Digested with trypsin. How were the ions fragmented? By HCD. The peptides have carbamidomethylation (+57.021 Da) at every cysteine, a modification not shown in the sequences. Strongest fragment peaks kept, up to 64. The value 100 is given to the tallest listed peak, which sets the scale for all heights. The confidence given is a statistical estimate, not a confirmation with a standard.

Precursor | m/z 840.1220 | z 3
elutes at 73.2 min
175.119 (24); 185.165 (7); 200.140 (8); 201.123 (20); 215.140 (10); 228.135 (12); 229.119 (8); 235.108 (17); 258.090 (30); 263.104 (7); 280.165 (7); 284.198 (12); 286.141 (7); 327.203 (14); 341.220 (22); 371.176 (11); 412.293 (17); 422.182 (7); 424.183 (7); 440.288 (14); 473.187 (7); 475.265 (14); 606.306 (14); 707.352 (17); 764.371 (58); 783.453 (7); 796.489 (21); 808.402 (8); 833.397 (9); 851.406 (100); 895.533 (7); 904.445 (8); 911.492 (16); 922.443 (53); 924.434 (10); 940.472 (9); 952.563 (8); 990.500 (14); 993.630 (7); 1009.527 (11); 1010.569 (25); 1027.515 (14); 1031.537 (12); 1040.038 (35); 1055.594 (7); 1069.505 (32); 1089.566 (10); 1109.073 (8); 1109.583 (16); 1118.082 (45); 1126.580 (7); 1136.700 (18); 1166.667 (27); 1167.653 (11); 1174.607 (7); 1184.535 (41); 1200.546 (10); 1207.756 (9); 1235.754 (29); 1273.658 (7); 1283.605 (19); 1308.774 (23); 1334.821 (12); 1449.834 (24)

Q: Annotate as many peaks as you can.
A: 175.119 y1, 201.123 int(VT), 235.108 int(DF-CO), 263.104 int(DF), 284.198 b3, 341.220 b4, 412.293 a5, 440.288 b5, 475.265 y4, 606.306 y5, 707.352 y6, 764.371 y7, 833.397 y8-H2O, 851.406 y8, 904.445 y9-H2O, 922.443 y9, 990.500 y19 2+, 1031.537 y20-NH3 2+, 1040.038 y20 2+, 1069.505 y10, 1089.566 y21 2+, 1109.073 y22-H2O 2+, 1109.583 y22-NH3 2+, 1118.082 y22 2+, 1136.700 b12, 1174.607 y23 2+, 1184.535 y11, 1207.756 a13, 1235.754 b13, 1283.605 y12, 1334.821 b14, 1449.834 b15

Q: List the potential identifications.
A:
1. GLIGVVTRPVSGVVDFASGTMNSVR (prob. 0.99)

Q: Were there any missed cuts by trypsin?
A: No.

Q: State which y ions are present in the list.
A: y1, y4, y5, y6, y7, y8, y9, y10, y11, y12, y19, y20, y21, y22 and y23.